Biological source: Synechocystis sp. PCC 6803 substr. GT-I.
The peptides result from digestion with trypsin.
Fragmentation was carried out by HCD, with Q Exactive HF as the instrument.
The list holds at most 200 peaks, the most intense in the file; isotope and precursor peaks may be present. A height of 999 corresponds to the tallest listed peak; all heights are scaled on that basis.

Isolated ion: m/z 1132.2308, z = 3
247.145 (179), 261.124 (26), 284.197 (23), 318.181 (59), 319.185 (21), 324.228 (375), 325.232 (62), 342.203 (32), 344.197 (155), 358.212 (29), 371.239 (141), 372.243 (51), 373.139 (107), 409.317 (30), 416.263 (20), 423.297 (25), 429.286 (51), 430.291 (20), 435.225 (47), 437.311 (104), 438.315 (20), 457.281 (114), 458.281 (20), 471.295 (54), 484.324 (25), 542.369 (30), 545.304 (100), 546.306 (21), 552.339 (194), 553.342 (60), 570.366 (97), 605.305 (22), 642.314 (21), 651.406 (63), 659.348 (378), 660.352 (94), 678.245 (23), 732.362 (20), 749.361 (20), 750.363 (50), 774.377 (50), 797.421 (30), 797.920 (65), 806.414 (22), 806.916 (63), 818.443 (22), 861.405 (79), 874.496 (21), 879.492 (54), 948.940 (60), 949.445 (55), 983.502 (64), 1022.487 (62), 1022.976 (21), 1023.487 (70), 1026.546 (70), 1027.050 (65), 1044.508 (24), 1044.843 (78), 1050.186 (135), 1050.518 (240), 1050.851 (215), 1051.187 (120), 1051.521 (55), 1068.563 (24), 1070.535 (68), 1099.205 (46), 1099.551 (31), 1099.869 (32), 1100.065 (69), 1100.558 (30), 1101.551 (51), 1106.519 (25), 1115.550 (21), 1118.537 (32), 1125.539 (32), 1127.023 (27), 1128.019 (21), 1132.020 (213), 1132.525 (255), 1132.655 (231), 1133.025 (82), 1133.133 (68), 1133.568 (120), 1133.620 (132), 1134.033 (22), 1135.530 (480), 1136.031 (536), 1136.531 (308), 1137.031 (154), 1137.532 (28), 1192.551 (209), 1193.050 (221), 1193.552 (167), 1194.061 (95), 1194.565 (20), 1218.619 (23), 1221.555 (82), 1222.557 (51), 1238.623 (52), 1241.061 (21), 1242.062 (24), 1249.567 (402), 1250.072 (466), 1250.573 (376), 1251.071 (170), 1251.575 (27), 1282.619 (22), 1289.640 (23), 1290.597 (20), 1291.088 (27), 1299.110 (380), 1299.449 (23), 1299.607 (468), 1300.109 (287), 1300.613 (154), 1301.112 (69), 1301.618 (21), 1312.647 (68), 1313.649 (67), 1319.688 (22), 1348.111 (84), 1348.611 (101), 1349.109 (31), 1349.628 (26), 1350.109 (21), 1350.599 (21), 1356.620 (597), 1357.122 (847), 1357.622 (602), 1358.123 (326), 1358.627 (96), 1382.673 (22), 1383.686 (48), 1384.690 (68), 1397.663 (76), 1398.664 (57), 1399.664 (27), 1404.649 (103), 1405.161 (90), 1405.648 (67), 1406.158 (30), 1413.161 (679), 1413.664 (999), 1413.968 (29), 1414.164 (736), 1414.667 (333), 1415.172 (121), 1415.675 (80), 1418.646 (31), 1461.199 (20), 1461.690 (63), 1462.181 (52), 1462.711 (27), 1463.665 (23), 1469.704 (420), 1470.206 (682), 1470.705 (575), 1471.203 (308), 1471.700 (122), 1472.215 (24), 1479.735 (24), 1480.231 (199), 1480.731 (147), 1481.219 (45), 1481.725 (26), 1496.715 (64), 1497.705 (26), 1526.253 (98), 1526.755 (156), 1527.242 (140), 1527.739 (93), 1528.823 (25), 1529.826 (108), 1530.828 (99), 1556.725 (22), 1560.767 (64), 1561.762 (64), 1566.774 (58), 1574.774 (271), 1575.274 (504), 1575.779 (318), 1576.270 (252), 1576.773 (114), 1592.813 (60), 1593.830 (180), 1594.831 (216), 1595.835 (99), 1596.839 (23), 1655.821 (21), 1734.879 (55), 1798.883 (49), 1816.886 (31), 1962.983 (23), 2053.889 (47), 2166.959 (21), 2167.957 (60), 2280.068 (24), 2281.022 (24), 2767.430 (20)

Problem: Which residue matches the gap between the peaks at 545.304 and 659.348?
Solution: The spacing comes out at 114.044. That corresponds to asparagine (N), residue mass 114.043.

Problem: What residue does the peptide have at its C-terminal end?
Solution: Arginine (R).

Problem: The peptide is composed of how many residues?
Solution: The peptide is 28 residues long.

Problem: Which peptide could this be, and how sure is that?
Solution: VFPIILDVNNPEFYNRLETC[Carbamidomethyl]VSN[Deamidated]NEQLR
Match probability: 95%

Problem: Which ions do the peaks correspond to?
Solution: 247.145 b2, 324.228 int PII, 325.232 int PII+i, 342.203 int ILD, 344.197 b3, 358.212 int FPI, 416.263 y3, 429.286 a4, 430.291 a4+i, 437.311 int PIIL, 438.315 int PIIL+i, 457.281 b4, 458.281 b4+i, 471.295 int FPII, 542.369 a5, 545.304 y4, 546.306 y4+i, 552.339 int PIILD, 553.342 int PIILD+i, 570.366 b5, 642.314 y5-NH3, 651.406 int PIILDV, 659.348 y5, 660.352 y5+i, 774.377 y6, 861.405 y7, 948.940 y15^2, 949.445 y15^2+i, 1022.487 y16^2, 1050.186 y26^3, 1050.518 y26^3+i, 1050.851 y26^3+2i, 1051.187 y26^3+3i, 1099.205 y27^3, 1127.023 y18-NH3^2, 1135.530 y18^2, 1136.031 y18^2+i, 1136.531 y18^2+2i, 1137.031 y18^2+3i, 1192.551 y19^2, 1193.050 y19^2+i, 1193.552 y19^2+2i, 1194.061 y19^2+3i, 1221.555 y10, 1222.557 y10+i, 1241.061 y20-NH3^2, 1249.567 y20^2, 1250.072 y20^2+i, 1250.573 y20^2+2i, 1251.071 y20^2+3i, 1290.597 y21-NH3^2, 1291.088 y21-NH3^2+i, 1299.110 y21^2, 1299.607 y21^2+i, 1300.109 y21^2+2i, 1300.613 y21^2+3i, 1348.111 y22-NH3^2, 1348.611 y22-NH3^2+i, 1349.109 y22-NH3^2+2i, 1356.620 y22^2, 1357.122 y22^2+i, 1357.622 y22^2+2i, 1358.123 y22^2+3i, 1404.649 y23-NH3^2, 1405.161 y23-NH3^2+i, 1413.161 y23^2, 1413.664 y23^2+i, 1414.164 y23^2+2i, 1414.667 y23^2+3i, 1461.199 y24-NH3^2, 1461.690 y24-NH3^2+i, 1462.181 y24-NH3^2+2i, 1469.704 y24^2, 1470.206 y24^2+i, 1470.705 y24^2+2i, 1471.203 y24^2+3i, 1526.253 y25^2, 1526.755 y25^2+i, 1574.774 y26^2, 1575.274 y26^2+i, 1575.779 y26^2+2i, 1576.270 y26^2+3i